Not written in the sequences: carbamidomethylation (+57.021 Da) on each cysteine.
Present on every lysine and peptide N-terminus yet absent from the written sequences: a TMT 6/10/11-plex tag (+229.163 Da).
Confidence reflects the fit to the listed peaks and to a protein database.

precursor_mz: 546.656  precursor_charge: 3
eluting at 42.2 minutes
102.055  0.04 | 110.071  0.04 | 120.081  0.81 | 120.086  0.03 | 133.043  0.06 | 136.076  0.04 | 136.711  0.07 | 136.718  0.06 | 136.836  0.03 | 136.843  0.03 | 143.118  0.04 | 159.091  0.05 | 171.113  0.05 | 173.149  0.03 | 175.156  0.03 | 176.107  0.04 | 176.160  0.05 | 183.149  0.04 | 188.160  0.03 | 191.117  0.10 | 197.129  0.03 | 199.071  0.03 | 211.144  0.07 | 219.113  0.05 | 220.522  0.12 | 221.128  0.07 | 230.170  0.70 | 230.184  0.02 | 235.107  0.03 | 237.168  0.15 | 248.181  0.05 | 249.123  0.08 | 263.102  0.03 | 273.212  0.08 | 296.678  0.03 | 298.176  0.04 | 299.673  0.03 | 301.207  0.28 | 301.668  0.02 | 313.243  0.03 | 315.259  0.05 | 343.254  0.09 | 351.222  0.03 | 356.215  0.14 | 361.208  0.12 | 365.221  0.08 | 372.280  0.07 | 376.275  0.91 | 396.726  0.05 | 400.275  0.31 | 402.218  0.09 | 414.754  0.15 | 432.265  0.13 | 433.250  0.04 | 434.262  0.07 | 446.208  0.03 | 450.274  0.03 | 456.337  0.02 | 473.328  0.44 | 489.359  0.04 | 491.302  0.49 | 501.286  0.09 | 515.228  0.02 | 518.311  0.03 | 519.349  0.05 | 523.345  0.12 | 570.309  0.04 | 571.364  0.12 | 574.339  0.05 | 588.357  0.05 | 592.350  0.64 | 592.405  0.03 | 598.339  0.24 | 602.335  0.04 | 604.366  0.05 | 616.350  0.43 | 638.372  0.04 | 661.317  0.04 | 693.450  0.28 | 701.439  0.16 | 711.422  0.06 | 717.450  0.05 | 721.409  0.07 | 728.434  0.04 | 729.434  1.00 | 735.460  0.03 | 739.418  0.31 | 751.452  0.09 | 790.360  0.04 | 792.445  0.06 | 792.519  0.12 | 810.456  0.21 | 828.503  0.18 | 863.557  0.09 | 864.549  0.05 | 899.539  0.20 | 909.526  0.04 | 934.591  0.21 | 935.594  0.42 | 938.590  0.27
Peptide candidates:
1. TTPSIVAFTDK, 99%
Chemical formula: C69[13C]8H126N14[15N]2O22
Calculated monoisotopic mass: 1636.9442 Da
Backbone bonds with an ion: 8 of 10
Neutral mass: 1636.946 Da
Stretches of unproven order: T1-T2, P3-S4
Fragment annotation:
- y1+, 376.275
- y2+, 491.302
- y3+, 592.350
- y3++, 296.678
- y4+, 739.418
- y5+, 810.456
- y6+, 909.526
- b2+, 432.265
- b4+, 616.350
- b5+, 729.434
- b6+, 828.503
- b7+, 899.539
- y3-H2O+, 574.339
- y4-H2O+, 721.409
- y4-H2O++, 361.208
- y5-H2O+, 792.445
- y5-H2O++, 396.726
- b4-H2O+, 598.339
- b5-H2O+, 711.422
- a5+, 701.439
- int VA-CO, 143.118
- int VA, 171.113
- int AF-CO, 191.117
- int AF, 219.113
- int FT-CO, 221.128
- int FT, 249.123
- int PSI, 298.176
- imm(F), 120.081
- cleaved tag, 230.170
Probably co-isolated: GDVCETCSPLVFDPK (4+, m/z 546.28): b2+ 402.218, y2+ 473.328, b3+ 501.286, y3+ 588.357, b4+ 661.317, b5+ 790.360

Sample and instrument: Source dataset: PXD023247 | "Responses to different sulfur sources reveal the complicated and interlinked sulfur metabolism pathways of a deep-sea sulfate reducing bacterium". Sample origin: Oceanidesulfovibrio marinus. Conditions of this sample: run type: fraction series; strain: CS1; material: cells. Cleaved with trypsin. Acquisition: HCD on Q Exactive Plus.